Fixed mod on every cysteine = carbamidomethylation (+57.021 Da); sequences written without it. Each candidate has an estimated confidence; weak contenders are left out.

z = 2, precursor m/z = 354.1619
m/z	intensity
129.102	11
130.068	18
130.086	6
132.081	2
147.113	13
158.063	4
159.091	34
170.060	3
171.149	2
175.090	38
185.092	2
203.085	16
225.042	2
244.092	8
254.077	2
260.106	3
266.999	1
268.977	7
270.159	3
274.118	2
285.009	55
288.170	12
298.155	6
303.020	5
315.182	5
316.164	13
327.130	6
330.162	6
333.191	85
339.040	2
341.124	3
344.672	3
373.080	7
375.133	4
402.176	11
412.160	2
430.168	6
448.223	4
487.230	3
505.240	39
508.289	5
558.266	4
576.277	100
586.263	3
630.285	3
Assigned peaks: [(147.113, "y1 +K"), (333.191, "y2 +W"), (448.223, "y3 +D"), (505.240, "y4 +G"), (576.277, "y5 +A"), (203.085, "b2 +MA"), (260.106, "b3 +G"), (375.133, "b4 +D"), (129.102, "y1-H2O"), (130.086, "y1-NH3"), (315.182, "y2-H2O"), (316.164, "y2-NH3"), (487.230, "y4-H2O"), (558.266, "y5-H2O"), (175.090, "a2"), (244.092, "internal AGD"), (159.091, "imm(W)")]
Leading candidate: MAGDWK [very high, 99%]
Mods: none
Monoisotopic mass: 706.3108 Da
Error: -2.3 ppm
Neutral mass: 706.309 Da
Residues the ladder does not order: none

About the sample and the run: This sample is of Homo sapiens origin. For these spectra the fragmentation method was HCD.